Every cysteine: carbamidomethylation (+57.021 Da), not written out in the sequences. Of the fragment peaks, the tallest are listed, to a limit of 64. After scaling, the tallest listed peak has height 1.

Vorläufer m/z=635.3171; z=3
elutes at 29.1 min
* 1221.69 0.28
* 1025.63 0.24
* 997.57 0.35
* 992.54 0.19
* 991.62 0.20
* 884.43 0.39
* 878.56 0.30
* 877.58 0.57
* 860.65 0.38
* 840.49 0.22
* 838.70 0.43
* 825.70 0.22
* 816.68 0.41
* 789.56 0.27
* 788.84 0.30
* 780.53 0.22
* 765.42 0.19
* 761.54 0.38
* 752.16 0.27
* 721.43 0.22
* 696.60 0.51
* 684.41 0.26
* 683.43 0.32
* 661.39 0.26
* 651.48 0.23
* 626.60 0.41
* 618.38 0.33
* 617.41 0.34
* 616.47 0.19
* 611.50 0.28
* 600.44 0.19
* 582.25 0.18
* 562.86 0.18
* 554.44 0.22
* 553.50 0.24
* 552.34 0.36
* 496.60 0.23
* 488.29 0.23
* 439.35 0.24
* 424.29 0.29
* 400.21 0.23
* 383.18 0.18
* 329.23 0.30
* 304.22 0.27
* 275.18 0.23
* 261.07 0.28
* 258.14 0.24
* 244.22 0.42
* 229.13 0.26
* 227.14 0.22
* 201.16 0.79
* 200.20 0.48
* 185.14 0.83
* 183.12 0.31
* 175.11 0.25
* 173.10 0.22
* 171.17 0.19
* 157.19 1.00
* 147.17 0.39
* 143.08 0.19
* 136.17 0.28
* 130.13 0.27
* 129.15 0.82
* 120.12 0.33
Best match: ALAQEAVDDNPEVKYNK (99%)
Modified residues: none
Formula: C82H130N22O30
Monoisotopic mass: 1902.9323 Da
Matched intensity: 42%
Backbone bonds with an ion: 11 of 16
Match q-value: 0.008
Neutral mass: 1902.929 Da
Peptide ends: one end was not made by the enzyme
Interpreted peaks: y1-H2O (129.15) | immonium Y (136.17) | y1 (147.17) | a2 (157.19) | b2 (185.14) | y2-NH3 (244.22) | y2 (261.07) | y3 (424.29) | y7++ (439.35) | y8++ (496.60) | y4 (552.34) | b11++ (562.86) | y10++ (611.50) | y5 (651.48) | b7 (683.43) | y12++ (696.60) | y6 (780.53) | y15++ (860.65) | y7 (877.58) | y7 M+1 (878.56) | y8 (991.62) | y10 (1221.69)

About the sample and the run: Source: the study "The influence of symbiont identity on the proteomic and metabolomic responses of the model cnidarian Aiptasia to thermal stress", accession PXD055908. The sample was taken from Exaiptasia diaphana. Recorded for this sample: material: host tissue fraction (symbionts removed). Proteolytic enzyme: trypsin. MS/MS on Orbitrap Fusion Lumos, fragmentation by HCD. Low-resolution MS/MS; allow 0.5 m/z on fragment masses.